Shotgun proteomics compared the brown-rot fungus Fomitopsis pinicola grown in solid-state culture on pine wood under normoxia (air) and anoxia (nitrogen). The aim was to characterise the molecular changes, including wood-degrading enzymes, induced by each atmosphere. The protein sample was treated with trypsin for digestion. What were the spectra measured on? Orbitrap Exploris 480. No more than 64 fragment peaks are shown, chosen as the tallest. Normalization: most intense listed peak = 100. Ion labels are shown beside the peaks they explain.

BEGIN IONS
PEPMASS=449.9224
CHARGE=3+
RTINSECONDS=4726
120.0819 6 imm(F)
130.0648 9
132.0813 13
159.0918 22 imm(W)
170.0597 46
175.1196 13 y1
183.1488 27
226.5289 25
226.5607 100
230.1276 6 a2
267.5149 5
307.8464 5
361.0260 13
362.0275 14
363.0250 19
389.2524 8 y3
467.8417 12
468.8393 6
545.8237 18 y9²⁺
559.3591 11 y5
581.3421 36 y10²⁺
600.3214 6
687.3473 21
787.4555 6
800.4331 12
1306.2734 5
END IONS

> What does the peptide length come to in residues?
Its length is 11 residues.

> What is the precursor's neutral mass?
It comes to 1346.745 Da, via (m/z − 1.00728) × 3.

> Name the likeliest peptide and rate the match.
#1 WAFRLDGLITR (near certain, 99%)

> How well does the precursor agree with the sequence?
Error in ppm: -0.4 (calculated m/z 449.9226).

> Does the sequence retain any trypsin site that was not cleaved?
1, after R4.

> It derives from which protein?
Glycoside hydrolase family 28 protein (DAEQUDRAFT_676674, A0A165MCP0, Daedalea quercina), residues 97 to 107 (other genes whose proteins hold it: 1).

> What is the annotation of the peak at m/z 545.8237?
The ion observed at m/z 545.8237 is y9²⁺. It represents the last 9 residues (FRLDGLITR), charge 2+.